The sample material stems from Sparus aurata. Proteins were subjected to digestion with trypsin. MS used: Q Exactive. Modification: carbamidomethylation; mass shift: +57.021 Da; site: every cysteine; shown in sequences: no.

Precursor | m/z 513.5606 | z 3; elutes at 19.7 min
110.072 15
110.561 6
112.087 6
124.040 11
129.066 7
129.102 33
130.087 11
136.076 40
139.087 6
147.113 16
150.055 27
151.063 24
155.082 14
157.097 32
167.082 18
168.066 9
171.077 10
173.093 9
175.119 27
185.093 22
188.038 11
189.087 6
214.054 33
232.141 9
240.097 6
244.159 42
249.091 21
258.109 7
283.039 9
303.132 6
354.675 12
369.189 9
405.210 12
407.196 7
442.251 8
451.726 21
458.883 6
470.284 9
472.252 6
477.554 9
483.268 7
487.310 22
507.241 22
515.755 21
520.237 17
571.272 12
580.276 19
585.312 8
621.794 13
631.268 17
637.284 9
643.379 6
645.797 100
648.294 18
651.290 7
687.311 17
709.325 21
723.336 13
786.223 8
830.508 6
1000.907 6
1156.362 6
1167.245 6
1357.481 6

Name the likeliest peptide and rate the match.
TM(ox)MEQNGEDVRGR
Certainty: 0.99

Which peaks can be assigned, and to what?
175.119 is y1; 232.141 is y2; 487.310 is y4; 244.159 is y4²⁺; 451.726 is y8²⁺; 515.755 is y9²⁺; 580.276 is y10²⁺; 645.797 is y11²⁺; 249.091 is b2; 470.284 is y4-NH3; 585.312 is y5-NH3; 507.241 is y9-NH3²⁺; 571.272 is y10-H2O²⁺; 637.284 is y11-NH3²⁺; 185.093 is b2-CH4SO; 112.087 is imm(R-NH3)

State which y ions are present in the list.
y1, y2, y4, y8, y9, y10 and y11.

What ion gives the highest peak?
The identity of the m/z 645.797 peak is y11²⁺: the last 11 residues (MEQNGEDVRGR), charge 2+.